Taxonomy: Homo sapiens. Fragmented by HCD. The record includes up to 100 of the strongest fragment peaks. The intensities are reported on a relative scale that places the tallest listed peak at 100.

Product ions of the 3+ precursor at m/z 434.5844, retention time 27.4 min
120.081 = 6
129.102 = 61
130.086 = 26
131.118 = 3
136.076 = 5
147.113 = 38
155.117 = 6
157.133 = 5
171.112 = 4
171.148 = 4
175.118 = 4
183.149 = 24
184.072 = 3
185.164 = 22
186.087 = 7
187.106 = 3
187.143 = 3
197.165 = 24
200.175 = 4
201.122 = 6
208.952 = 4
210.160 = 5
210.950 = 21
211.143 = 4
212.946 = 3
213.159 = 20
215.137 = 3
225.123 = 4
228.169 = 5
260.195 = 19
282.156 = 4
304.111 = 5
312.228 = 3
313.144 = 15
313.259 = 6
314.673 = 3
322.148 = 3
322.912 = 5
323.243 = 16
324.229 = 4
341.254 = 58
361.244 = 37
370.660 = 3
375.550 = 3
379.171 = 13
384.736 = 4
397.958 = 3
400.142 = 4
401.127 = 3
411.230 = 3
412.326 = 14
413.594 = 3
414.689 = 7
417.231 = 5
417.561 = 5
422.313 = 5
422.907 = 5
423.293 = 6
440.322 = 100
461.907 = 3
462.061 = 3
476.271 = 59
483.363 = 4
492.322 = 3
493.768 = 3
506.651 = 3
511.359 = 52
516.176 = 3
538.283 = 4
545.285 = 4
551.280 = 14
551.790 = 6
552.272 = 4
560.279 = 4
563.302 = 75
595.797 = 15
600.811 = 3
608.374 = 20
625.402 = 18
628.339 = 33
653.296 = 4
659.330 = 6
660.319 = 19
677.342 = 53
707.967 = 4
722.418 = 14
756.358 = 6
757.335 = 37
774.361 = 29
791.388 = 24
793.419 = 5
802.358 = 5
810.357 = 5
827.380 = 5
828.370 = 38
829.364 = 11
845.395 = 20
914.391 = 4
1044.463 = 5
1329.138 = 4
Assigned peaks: [(147.113, "y1 +K"), (260.195, "y2 +L"), (361.244, "y3 +T"), (476.271, "y4 +D"), (563.302, "y5 +S"), (282.156, "y5^2+"), (677.342, "y6 +N"), (791.388, "y7 +N"), (228.169, "b2 +KV"), (341.254, "b3 +L"), (440.322, "b4 +V"), (511.359, "b5 +A"), (625.402, "b6 +N"), (129.102, "y1-H2O"), (130.086, "y1-NH3"), (659.330, "y6-H2O"), (660.319, "y6-NH3"), (774.361, "y7-NH3"), (845.395, "y8-NH3"), (210.160, "b2-H2O"), (211.143, "b2-NH3"), (323.243, "b3-H2O"), (324.229, "b3-NH3"), (422.313, "b4-H2O"), (423.293, "b4-NH3"), (608.374, "b6-NH3"), (722.418, "b7-NH3"), (200.175, "a2"), (313.259, "a3"), (412.326, "a4"), (483.363, "a5"), (171.112, "internal-VA"), (185.164, "internal-VL-CO"), (186.087, "internal-AN"), (187.143, "internal-TL-CO"), (213.159, "internal-VL"), (215.137, "internal-TL"), (304.111, "internal-SDT"), (312.228, "internal-VLV")]
Putative IDs:
* KVLVANNSDTLK - 0.99
Modifications: none
Error: -2.8 ppm
Species: Homo sapiens
Residues whose order the peaks leave open: K1-V2